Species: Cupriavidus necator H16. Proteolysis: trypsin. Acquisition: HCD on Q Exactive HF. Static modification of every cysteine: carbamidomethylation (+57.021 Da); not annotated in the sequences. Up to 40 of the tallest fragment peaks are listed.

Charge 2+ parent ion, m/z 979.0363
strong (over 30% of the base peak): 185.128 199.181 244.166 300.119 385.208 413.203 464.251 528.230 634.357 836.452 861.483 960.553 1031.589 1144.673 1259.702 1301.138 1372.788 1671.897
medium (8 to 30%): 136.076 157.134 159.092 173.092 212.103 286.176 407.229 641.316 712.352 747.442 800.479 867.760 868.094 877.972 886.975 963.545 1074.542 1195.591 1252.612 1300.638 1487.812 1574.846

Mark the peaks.
244.166 = y2+ | 407.229 = y3+ | 464.251 = y4+ | 634.357 = y6+ | 747.442 = y7+ | 861.483 = y8+ | 960.553 = y9+ | 1031.589 = y10+ | 1144.673 = y11+ | 1259.702 = y12+ | 1372.788 = y13+ | 1487.812 = y14+ | 1574.846 = y15+ | 1671.897 = y16+ | 836.452 = y16++ | 886.975 = y17++ | 185.128 = b2+ | 286.176 = b3+ | 877.972 = y17-H2O++ | 157.134 = a2+ | 173.092 = int(AT) | 300.119 = int(PSD) | 413.203 = int(PSDI) | 528.230 = int(PSDID) | 641.316 = int(PSDIDL) | 136.076 = immonium Y

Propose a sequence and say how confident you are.
IATPSDIDLAVNLGLGYPK (confidence 0.99)

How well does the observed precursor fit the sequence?
The calculated m/z is 979.0357, so the error is +0.6 ppm.

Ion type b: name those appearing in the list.
b2 and b3.

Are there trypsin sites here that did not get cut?
Zero.

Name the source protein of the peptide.
3-hydroxyacyl-CoA dehydrogenase (paaH2, Q0KCM8), residues 438 to 456.